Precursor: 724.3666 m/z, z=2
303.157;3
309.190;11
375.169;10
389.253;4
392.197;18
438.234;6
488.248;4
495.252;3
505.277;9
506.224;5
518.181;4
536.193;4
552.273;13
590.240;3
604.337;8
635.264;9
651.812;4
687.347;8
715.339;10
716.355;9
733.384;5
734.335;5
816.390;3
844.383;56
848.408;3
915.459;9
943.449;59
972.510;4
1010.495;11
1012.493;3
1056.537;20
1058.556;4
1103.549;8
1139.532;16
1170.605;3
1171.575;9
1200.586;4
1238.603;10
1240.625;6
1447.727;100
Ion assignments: nothing assigned
Sequences that fit: unidentified
Neutral mass: 1446.719 Da

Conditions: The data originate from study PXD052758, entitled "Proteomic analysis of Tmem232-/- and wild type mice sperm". Sample origin: Mus musculus. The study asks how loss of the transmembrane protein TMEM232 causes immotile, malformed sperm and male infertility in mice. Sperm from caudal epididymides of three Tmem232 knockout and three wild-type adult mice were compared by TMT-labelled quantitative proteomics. Recorded for this sample: material: sperm from caudal epididymis; time: 8 weeks old; multiplexed genotypes: Tmem232 knockout and wild type. Protein cleavage by trypsin. The instrument in this experiment was timsTOF Pro. Note that fragments of known charge are reported as if singly charged.